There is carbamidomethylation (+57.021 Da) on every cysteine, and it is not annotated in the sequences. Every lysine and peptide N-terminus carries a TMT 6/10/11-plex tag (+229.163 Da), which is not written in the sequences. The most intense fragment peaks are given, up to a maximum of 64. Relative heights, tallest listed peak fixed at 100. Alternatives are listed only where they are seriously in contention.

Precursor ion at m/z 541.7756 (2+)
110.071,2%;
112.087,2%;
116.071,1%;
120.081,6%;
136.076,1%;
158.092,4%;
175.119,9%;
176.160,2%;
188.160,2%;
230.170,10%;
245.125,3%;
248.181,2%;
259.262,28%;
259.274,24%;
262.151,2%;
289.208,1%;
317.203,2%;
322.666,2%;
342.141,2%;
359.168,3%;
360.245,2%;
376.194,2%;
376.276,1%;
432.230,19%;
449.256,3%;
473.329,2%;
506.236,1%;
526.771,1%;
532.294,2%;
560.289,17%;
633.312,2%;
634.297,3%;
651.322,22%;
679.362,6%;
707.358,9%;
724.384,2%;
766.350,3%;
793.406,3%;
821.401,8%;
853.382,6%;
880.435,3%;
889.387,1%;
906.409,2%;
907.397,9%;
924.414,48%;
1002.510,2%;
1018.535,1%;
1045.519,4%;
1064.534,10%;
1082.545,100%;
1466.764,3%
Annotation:
ion	m/z
imm R-NH3	112.087
imm F	120.081
y1-NH3	158.092
y1	175.119
tag ion	230.170
y2-NH3	245.125
y2	262.151
a1	289.208
b1	317.203
y3-NH3	359.168
y3	376.194
b2	432.230
y4-NH3	506.236
a3	532.294
b3	560.289
y5-H2O	633.312
y5-NH3	634.297
y5	651.322
a4	679.362
b4	707.358
y6	766.350
a5	793.406
b5	821.401
precursor	1082.545
Match: SDQFNSR
ID confidence: very strong
Other candidates: -
Mass error: +1.0 ppm | Intensity explained: 59% | Backbone bonds with an ion: 6 of 6 | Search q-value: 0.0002 | Protein match: Penicillin-binding protein 1A/1B (ponA, P39793) | Organism: Bacillus subtilis | Neutral mass: 1081.537 Da

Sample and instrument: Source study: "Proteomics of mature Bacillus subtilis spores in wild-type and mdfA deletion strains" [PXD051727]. Taxonomy: Bacillus subtilis PY79. Experimental condition: strain: PY79; material: mature spores; extract: high pH reversed-phase peptide fraction; fraction: 2. Cleaved with trypsin. What were the spectra measured on? Orbitrap Fusion.